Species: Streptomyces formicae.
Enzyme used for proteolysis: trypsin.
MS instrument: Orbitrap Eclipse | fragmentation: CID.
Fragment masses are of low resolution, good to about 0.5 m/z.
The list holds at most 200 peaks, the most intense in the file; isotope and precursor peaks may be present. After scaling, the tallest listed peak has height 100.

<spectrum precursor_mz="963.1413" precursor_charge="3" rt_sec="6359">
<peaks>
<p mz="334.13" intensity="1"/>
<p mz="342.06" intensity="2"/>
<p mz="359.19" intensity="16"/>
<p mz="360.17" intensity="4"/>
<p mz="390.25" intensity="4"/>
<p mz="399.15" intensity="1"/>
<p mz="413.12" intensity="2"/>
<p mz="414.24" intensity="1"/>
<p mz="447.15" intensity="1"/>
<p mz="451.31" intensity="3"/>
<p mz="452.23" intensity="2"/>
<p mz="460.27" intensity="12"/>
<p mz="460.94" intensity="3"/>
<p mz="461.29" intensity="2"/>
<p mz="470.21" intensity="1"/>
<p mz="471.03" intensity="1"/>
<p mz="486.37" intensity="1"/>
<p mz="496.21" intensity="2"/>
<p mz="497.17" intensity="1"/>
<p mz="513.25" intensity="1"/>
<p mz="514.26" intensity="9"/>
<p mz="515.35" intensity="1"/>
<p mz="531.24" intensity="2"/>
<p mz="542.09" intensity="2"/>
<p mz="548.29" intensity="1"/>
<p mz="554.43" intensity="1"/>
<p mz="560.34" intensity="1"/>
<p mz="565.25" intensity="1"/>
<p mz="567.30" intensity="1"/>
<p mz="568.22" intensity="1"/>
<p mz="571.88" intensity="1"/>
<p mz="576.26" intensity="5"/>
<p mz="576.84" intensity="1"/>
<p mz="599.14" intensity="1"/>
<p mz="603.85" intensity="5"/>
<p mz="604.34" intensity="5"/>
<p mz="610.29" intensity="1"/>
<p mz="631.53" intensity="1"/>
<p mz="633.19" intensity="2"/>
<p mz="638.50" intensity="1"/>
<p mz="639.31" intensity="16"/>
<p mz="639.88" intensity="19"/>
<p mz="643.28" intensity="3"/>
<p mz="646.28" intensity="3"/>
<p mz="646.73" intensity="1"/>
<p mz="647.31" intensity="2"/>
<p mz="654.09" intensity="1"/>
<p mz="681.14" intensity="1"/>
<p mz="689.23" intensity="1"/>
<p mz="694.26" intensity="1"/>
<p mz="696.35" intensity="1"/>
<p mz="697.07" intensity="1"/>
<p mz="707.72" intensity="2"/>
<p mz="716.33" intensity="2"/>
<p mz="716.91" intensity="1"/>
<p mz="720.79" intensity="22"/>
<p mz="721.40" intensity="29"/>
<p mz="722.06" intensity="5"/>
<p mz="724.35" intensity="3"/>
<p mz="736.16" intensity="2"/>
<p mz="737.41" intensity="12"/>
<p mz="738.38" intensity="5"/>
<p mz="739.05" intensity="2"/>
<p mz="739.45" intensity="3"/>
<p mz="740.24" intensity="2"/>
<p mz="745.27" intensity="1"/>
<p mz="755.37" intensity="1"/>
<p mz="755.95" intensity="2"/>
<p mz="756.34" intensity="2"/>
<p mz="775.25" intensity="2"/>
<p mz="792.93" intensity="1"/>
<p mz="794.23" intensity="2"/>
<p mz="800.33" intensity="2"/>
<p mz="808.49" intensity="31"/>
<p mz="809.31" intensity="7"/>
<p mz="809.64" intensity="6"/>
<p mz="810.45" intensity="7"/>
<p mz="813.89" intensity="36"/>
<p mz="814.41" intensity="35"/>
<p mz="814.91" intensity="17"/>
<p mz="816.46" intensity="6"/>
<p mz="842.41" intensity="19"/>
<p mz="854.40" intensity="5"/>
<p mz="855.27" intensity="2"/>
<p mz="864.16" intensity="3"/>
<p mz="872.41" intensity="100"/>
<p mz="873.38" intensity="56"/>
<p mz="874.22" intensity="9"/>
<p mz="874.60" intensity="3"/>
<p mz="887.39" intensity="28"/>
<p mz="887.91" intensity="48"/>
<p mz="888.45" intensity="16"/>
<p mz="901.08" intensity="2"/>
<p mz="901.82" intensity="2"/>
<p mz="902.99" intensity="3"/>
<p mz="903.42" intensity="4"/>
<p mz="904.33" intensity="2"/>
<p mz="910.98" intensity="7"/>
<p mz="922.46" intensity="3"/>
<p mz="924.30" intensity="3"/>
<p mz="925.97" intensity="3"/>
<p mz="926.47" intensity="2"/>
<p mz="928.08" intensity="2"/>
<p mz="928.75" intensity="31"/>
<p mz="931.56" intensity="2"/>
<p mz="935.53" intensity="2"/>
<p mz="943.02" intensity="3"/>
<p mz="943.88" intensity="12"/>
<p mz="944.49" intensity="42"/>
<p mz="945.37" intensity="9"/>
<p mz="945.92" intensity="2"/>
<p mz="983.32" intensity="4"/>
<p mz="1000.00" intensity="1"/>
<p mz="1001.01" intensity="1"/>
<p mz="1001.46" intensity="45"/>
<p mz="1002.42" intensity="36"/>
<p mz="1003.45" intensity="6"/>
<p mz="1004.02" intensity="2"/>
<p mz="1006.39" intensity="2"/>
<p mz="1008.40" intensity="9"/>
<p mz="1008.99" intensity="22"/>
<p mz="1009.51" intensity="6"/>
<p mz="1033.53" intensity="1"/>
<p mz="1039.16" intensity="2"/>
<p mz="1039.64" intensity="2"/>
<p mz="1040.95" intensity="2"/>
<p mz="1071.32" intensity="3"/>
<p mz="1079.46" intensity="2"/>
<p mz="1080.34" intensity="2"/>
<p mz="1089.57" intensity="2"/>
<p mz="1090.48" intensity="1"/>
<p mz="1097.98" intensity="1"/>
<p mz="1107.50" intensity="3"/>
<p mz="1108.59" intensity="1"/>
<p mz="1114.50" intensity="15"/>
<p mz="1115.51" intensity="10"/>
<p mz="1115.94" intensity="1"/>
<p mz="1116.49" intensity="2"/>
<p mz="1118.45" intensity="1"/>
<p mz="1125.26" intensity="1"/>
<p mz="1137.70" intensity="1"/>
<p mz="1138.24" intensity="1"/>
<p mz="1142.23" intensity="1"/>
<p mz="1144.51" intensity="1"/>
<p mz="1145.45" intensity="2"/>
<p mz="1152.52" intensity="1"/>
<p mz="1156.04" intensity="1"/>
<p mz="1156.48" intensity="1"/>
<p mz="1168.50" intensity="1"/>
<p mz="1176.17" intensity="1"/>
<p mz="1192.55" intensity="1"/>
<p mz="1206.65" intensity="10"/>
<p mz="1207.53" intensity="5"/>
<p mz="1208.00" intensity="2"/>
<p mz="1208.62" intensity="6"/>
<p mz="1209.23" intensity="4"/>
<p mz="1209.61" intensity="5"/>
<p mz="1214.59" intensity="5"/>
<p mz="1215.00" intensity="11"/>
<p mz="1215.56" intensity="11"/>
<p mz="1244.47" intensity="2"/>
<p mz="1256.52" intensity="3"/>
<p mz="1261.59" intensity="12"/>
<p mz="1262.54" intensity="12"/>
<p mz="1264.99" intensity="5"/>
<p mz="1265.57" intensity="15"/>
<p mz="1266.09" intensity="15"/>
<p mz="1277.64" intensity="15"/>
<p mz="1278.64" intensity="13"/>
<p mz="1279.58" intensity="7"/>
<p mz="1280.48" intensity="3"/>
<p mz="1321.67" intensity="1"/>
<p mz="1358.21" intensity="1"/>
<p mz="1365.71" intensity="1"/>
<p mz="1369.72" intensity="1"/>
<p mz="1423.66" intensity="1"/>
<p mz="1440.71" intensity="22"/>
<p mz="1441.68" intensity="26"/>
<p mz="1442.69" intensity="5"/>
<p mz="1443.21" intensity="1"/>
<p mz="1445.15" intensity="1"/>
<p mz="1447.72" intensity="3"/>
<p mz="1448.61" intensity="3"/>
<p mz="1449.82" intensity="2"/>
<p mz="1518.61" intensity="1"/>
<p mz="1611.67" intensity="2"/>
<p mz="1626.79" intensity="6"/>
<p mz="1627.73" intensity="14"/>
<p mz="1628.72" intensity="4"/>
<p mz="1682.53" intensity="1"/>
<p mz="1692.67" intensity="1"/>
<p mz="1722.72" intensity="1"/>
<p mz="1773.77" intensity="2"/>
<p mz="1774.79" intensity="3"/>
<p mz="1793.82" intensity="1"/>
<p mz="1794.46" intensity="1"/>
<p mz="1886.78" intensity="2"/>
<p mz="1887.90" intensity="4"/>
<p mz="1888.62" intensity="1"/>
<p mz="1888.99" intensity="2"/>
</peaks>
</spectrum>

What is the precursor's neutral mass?
2886.402 Da, the result of (m/z minus 1.00728) times 3.

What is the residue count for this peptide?
Its length is 23 residues.

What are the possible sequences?
(+304.21)-FDGIAPSDVAYWFLEPEDATPSR
Probability: 99%

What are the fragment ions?
359.19 [y3] | 360.17 [y3 isotope] | 460.27 [y4] | 514.26 [y5-NH3] | 515.35 [y5-NH3 isotope] | 639.31 [b10^2+] | 646.28 [y6] | 720.79 [b11^2+] | 724.35 [y12^2+] | 737.41 [b4] | 738.38 [b4 isotope] | 808.49 [b5] | 809.31 [b5 isotope] | 813.89 [b12^2+] | 854.40 [y8-H2O] | 855.27 [y8-H2O isotope] | 872.41 [y8] | 873.38 [y8 isotope] | 887.91 [b13^2+] | 943.88 [b14^2+] | 1001.46 [y9] | 1002.42 [y9 isotope] | 1008.99 [b15^2+] | 1089.57 [b8-H2O] | 1090.48 [b8-H2O isotope] | 1107.50 [b8] | 1108.59 [b8 isotope] | 1114.50 [y10] | 1115.51 [y10 isotope] | 1206.65 [b9] | 1207.53 [b9 isotope] | 1215.00 [b19^2+] | 1261.59 [y11] | 1265.57 [b20^2+] | 1277.64 [b10] | 1278.64 [b10 isotope] | 1440.71 [b11] | 1447.72 [y12] | 1448.61 [y12 isotope] | 1626.79 [b12]